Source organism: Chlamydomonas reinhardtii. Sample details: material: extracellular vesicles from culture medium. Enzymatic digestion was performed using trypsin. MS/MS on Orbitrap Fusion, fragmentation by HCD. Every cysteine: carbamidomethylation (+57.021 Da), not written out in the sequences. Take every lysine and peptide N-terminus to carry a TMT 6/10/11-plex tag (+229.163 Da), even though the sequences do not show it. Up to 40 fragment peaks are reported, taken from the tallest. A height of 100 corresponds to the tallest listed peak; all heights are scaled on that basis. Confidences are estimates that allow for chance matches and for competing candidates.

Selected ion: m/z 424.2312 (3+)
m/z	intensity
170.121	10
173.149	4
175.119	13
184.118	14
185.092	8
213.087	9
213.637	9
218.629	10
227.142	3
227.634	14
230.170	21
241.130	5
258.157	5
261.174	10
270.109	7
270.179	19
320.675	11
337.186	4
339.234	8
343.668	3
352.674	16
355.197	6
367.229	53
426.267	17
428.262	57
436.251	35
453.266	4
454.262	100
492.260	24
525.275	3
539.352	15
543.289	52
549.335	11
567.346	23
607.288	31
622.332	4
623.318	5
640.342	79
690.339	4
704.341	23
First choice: HSLPDGIM(+15.99)R
Match confidence: high
Modified residues: oxidation on M8
Molecular formula: C51[13C]4H92N15[15N]O16S
Calculated mass: 1269.6702 Da
Intensity explained: 88%
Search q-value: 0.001
Residues whose order the peaks leave open: G6-M8
Ion assignments:
m/z 175.119: y1
m/z 184.118: b1²⁺
m/z 185.092: internal PD-CO
m/z 213.087: internal PD
m/z 218.629: b2-H2O²⁺
m/z 227.634: b2²⁺
m/z 230.170: tag ion
m/z 258.157: y2-CH4SO
m/z 270.109: internal PDG
m/z 320.675: y6-CH4SO²⁺
m/z 339.234: a1
m/z 343.668: y6-H2O²⁺
m/z 352.674: y6²⁺
m/z 367.229: b1
m/z 426.267: a2
m/z 428.262: y4-CH4SO
m/z 436.251: b2-H2O
m/z 454.262: b2
m/z 492.260: y4
m/z 539.352: a3
m/z 543.289: y5-CH4SO
m/z 549.335: b3-H2O
m/z 567.346: b3
m/z 607.288: y5
m/z 640.342: y6-CH4SO
m/z 704.341: y6